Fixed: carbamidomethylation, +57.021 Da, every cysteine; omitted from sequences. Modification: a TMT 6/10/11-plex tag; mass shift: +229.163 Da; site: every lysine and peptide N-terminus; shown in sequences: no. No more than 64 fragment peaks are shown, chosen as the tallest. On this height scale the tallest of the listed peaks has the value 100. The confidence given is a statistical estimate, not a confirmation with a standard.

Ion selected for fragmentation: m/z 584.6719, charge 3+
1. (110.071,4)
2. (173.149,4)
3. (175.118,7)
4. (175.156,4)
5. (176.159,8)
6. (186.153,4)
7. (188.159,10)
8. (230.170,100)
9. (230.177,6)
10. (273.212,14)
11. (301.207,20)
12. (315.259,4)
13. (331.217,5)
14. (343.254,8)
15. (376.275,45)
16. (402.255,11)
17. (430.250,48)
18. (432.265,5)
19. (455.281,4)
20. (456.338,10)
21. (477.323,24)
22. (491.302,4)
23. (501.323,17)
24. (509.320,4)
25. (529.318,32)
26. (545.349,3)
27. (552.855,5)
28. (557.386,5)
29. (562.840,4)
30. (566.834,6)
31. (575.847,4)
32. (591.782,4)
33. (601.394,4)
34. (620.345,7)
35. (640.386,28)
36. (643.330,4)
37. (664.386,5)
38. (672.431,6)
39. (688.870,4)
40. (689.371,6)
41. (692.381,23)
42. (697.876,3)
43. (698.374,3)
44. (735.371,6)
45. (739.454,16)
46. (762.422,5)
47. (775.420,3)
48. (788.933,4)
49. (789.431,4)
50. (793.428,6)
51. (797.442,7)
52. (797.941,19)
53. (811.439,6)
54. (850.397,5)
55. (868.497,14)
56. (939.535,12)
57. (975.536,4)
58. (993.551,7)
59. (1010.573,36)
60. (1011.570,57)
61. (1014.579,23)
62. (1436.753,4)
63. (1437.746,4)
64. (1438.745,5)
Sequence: TTLKDDEDK
Match probability: 0.90
Other possibilities: nothing close
Modifications: only the fixed ones; Precursor mass error: +1.0 ppm; Bond coverage: 8 of 8; Neutral mass: 1750.994 Da; Stretches of unproven order: none
What each peak is: 230.170 = tag ion, 331.217 = b1+, 376.275 = y1+, 432.265 = b2+, 491.302 = y2+, 509.320 = b5++, 545.349 = b3+, 566.834 = b6++, 620.345 = y3+, 688.870 = b8++, 689.371 = b8++ isotope, 735.371 = y4+, 850.397 = y5+

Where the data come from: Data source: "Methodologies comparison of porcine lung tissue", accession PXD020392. The sample under study is from Sus scrofa domesticus. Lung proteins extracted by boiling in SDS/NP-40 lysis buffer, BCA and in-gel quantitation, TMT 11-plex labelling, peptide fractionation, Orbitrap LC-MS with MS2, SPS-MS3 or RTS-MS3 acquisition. Experimental condition: material: lung tissue; tmt mix: control and hydrogen sulfide inhalation lung samples; fraction: fraction 4. Protease: trypsin. MS instrument: Orbitrap Fusion Lumos | fragmentation: HCD.